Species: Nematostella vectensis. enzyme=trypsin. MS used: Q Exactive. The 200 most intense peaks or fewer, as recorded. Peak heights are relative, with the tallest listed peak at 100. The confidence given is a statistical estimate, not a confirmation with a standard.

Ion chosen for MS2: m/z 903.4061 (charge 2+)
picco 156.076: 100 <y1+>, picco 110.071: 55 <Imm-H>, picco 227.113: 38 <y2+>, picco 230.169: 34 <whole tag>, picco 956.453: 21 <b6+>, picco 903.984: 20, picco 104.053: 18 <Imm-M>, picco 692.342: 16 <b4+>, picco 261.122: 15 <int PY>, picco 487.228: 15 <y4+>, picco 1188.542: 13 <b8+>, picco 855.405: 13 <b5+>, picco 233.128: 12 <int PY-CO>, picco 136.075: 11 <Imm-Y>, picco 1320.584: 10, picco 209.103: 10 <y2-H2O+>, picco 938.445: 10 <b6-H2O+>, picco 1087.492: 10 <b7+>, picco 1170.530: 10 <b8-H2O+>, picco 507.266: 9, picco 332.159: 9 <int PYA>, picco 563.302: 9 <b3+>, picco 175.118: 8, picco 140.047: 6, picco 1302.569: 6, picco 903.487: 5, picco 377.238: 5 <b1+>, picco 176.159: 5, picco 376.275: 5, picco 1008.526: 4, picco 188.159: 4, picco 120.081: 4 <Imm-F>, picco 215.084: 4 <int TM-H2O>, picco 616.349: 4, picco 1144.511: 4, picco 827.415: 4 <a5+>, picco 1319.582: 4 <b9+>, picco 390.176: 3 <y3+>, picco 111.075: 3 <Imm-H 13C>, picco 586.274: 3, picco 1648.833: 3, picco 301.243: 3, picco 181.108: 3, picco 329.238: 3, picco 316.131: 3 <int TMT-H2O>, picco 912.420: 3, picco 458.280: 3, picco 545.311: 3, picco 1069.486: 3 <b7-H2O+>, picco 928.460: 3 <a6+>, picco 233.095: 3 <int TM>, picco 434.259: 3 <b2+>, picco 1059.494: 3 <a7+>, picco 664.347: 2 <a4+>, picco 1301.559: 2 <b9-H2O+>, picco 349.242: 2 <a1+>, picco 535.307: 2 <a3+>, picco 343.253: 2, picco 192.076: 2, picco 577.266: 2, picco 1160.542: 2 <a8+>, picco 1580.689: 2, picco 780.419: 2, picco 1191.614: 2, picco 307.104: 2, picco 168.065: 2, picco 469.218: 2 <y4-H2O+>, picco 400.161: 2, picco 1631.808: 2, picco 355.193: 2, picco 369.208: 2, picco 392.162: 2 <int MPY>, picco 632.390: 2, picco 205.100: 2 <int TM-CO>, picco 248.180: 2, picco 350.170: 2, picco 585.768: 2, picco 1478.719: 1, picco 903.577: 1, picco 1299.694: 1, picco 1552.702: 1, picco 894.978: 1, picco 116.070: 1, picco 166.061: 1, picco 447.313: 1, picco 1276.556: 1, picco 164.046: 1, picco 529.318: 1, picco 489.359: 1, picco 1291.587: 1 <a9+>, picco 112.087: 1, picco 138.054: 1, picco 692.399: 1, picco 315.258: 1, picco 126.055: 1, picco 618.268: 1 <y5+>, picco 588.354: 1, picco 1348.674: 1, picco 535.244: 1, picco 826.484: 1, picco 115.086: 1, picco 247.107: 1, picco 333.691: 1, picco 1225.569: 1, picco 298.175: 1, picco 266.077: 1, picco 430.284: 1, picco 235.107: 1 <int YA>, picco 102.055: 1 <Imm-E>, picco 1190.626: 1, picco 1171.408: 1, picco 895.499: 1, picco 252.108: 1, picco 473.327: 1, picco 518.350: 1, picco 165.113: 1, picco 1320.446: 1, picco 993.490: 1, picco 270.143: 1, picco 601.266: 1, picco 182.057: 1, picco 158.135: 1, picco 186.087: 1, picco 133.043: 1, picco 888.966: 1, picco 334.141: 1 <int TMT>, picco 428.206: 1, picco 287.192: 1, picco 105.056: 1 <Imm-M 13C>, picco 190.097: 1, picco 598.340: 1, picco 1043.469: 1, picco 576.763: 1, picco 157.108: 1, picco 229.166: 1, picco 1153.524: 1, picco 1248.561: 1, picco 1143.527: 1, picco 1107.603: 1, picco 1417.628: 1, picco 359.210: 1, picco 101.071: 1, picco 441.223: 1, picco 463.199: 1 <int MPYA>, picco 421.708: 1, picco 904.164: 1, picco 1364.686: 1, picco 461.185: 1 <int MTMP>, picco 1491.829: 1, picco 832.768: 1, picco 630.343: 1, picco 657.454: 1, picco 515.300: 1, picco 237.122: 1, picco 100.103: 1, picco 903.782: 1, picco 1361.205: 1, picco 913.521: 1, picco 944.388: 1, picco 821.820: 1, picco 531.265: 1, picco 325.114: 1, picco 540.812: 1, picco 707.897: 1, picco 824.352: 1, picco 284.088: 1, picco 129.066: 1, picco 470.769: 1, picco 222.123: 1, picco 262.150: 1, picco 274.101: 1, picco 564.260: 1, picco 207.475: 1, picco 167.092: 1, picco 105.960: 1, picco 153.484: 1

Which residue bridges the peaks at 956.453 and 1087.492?
A residue mass of 131.040, that of methionine (M), matches the observed gap of 131.039.

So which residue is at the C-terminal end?
Histidine, symbol H.

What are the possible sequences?
  [+229.1629]-FGEEYTMTMPYAH (prob. 99%)

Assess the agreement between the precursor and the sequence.
Theory gives m/z 903.4074; the error is then -1.5 ppm.

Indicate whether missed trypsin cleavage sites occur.
No, none.